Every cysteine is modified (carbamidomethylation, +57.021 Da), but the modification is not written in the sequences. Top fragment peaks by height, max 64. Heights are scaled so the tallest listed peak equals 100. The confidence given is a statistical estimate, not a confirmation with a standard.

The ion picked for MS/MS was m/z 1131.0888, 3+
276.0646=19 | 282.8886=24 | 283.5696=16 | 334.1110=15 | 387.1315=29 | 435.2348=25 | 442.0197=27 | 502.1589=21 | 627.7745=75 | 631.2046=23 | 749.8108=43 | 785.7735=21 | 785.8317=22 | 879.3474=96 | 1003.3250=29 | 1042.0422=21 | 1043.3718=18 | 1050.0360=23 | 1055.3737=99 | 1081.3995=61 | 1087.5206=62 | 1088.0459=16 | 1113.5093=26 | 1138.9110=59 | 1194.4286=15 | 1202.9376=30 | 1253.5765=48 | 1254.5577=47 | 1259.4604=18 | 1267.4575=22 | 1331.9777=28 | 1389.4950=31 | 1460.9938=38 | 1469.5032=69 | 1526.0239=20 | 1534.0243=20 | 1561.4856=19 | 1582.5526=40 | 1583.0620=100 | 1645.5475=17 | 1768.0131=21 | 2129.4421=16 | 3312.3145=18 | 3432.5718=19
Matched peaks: {"internal-CD": 276.0646, "internal-PEC": 387.1315, "y3": 435.2348, "internal-PECD": 502.1589, "y10(2+)": 627.7745, "internal-PECDE": 631.2046, "y12(2+)": 749.8108, "y15(2+)": 879.3474, "y26(3+)": 1055.3737, "y18(2+)": 1081.3995, "y19(2+)": 1138.9110, "y20-17(2+)": 1194.4286, "y20(2+)": 1202.9376, "y10": 1254.5577, "y21(2+)": 1267.4575, "y22(2+)": 1331.9777, "y23(2+)": 1389.4950, "y24-17(2+)": 1460.9938, "y24(2+)": 1469.5032, "y25(2+)": 1534.0243, "y26(2+)": 1582.5526, "y26(2+) isotope": 1583.0620}
What it could be:
* LNPECDEEQDCEDGSDEDGCQCGTRPYR | 90%
Formula: C129H195N41O59S4
Share of listed intensity explained: 66%
Order not fixed by the main ion series: L1-N2, C11-D13, G14-D16, E17-D18, G19-R25, P26-R28

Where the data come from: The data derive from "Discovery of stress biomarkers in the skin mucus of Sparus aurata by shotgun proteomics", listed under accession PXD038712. Organism of origin: Sparus aurata. Recorded for this sample: material: skin mucus; treatment: hypoxia. The digestion used trypsin. The mass spectrometer was Q Exactive.